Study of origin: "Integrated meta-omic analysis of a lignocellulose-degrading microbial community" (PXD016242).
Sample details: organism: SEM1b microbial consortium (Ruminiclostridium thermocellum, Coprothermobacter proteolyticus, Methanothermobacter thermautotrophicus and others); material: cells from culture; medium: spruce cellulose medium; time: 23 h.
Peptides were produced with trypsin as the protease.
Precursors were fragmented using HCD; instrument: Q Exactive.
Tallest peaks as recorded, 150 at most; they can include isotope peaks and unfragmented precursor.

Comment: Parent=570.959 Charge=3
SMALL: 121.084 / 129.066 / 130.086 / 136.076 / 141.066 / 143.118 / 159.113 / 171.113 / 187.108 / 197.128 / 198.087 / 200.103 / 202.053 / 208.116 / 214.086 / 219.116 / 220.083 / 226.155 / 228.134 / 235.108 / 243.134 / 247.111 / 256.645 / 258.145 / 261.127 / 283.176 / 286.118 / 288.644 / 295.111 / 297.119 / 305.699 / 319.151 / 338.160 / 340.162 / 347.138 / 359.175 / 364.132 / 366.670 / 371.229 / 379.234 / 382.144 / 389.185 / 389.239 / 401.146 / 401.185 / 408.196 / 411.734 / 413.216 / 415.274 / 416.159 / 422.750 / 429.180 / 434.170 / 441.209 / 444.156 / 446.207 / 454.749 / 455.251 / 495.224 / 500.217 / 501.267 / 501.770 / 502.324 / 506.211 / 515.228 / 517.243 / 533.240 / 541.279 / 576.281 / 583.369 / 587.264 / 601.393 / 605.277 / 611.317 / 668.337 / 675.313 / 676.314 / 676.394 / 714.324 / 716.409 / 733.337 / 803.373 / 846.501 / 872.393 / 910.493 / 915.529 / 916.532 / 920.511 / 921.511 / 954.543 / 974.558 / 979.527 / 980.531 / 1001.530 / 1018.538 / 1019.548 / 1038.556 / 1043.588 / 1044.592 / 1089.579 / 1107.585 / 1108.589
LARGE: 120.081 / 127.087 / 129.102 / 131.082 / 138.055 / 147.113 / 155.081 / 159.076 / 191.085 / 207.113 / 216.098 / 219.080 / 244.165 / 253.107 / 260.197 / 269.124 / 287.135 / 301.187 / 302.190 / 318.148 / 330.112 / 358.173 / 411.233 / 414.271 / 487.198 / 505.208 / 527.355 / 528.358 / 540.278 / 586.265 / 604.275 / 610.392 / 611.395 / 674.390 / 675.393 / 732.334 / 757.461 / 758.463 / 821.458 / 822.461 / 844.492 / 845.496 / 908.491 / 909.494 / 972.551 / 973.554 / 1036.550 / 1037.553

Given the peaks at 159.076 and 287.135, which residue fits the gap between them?
For a gap of 128.059, the match is glutamine (Q), with residue mass 128.059.

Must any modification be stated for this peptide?
Yes. Reportable: oxidation on M5 and oxidation on M12.

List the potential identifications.
ASQAM(+15.99)VAGASFM(+15.99)LLGPK - firm, 99%

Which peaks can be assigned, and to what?
301.187 = y(3) | 120.081 = imm(F) | 674.390 = y(6) | 972.551 = y(10)-CH4SO | 527.355 = y(5) | 219.080 = int AM(+15.99) | 207.113 = int SF-CO | 505.208 = b(5) | 908.491 = y(8) | 610.392 = y(6)-CH4SO | 1036.550 = y(10) | 414.271 = y(4) | 844.492 = y(8)-CH4SO | 821.458 = y(7) | 604.275 = b(6) | 757.461 = y(7)-CH4SO | 244.165 = y(2) | 973.554 = y(10)-CH4SO isotope | 191.085 = int AM(+15.99)-CO | 318.148 = int AM(+15.99)V | 1037.553 = y(10) isotope | 358.173 = b(4) | 147.113 = y(1) | 129.102 = y(1)-H2O | 675.393 = y(6) isotope | 909.494 = y(8) isotope | 159.076 = b(2) | 287.135 = b(3) | 155.081 = int GP | 845.496 = y(8)-CH4SO isotope | 302.190 = y(3) isotope | 131.082 = a(2) | 127.087 = int GP-CO | 822.461 = y(7) isotope | 586.265 = b(6)-H2O | 269.124 = b(3)-H2O | 216.098 = int SQ | 411.233 = y(7)++ | 611.395 = y(6)-CH4SO isotope | 732.334 = b(8) | 540.278 = b(6)-CH4SO | 487.198 = b(5)-H2O | 528.358 = y(5) isotope | 758.463 = y(7)-CH4SO isotope | 1043.588 = y(11)-CH4SO | 219.116 = int M(+15.99)V-CO | 130.086 = y(1)-NH3 | 1107.585 = y(11) | 605.277 = b(6) isotope | 506.211 = b(5) isotope | 200.103 = int QA | 247.111 = int M(+15.99)V | 129.066 = int AG | 1018.538 = y(10)-H2O | 226.155 = y(2)-H2O | 446.207 = int QAM(+15.99)V | 714.324 = b(8)-H2O | 389.185 = int AM(+15.99)VA | 382.144 = int SFM(+15.99) | 415.274 = y(4) isotope | 411.734 = y(7)++ isotope | 295.111 = int FM(+15.99) | 198.087 = int SQ-H2O | 347.138 = int QAM(+15.99) | 434.170 = int SQAM(+15.99) | 235.108 = int SF | 1038.556 = y(10) 2nd isotope | 872.393 = b(10)-H2O | 379.234 = y(7)-CH4SO++ | 121.084 = imm(F) isotope | 974.558 = y(10)-CH4SO 2nd isotope | 668.337 = y(13)-H2O++ | 454.749 = y(8)++ | 576.281 = a(6) | 733.337 = b(8) isotope | 422.750 = y(8)-CH4SO++ | 915.529 = y(9)-CH4SO | 143.118 = int VA-CO | 675.313 = b(7) | 979.527 = y(9) | 1108.589 = y(11) isotope | 803.373 = b(9) | 541.279 = b(6)-CH4SO isotope | 1044.592 = y(11)-CH4SO isotope | 141.066 = b(2)-H2O | 408.196 = int FM(+15.99)L | 171.113 = int VA | 441.209 = b(5)-CH4SO | 846.501 = y(8)-CH4SO 2nd isotope | 587.264 = b(6)-H2O isotope | 980.531 = y(9) isotope | 208.116 = int SF-CO isotope | 1019.548 = y(10)-H2O isotope | 676.394 = y(6) 2nd isotope | 1089.579 = y(11)-H2O | 676.314 = b(7) isotope | 220.083 = int AM(+15.99) isotope | 283.176 = y(3)-H2O | 910.493 = y(8) 2nd isotope | 455.251 = y(8)++ isotope | 611.317 = b(7)-CH4SO | 916.532 = y(9)-CH4SO isotope | 261.127 = int M(+15.99)L | 359.175 = b(4) isotope | 364.132 = int SFM(+15.99)-H2O | 340.162 = b(4)-H2O | 495.224 = int SFM(+15.99)L | 319.151 = int AM(+15.99)V isotope | 228.134 = int VAG

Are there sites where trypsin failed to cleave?
None were missed.